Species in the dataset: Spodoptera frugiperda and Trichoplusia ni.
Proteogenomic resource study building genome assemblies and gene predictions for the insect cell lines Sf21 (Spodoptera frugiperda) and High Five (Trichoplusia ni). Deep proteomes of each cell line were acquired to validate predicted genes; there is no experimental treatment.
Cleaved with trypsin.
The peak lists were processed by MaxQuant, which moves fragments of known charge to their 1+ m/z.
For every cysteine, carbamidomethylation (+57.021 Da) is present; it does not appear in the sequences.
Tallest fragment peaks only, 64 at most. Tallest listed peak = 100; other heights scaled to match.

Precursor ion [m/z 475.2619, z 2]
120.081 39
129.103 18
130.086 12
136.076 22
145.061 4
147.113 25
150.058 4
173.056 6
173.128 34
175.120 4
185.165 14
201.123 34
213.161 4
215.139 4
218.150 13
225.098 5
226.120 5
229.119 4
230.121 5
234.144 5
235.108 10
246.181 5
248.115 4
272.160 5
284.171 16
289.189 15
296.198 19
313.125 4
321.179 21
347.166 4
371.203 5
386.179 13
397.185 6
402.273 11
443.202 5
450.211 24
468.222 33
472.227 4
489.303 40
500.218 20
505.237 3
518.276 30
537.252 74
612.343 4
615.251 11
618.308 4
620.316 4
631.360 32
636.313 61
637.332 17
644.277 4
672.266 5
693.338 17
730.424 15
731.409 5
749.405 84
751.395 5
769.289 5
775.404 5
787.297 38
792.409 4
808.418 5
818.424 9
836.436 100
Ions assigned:
147.113	y1 +K
234.144	y2 +S
321.179	y3 +S
537.252	y5 +SE
636.313	y6 +V
749.405	y7 +L
836.436	y8 +S
201.123	b2 +LS
129.103	y1-H2O
130.086	y1-NH3
618.308	y6-H2O
818.424	y8-H2O
296.198	b3-H2O
173.128	a2
185.165	int(LV-CO)
213.161	int(LV)
Top candidate: LSLVSESSK [confident]
Precursor mass error: -3.7 ppm | Matched intensity: 49% | Bond coverage: 7 of 8 | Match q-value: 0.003 | Protein: Sorting nexin-7-like (LOC113505560, A0A7E5WV26) | Protein's organism: Trichoplusia ni | Order not shown by the fragments: S5-E6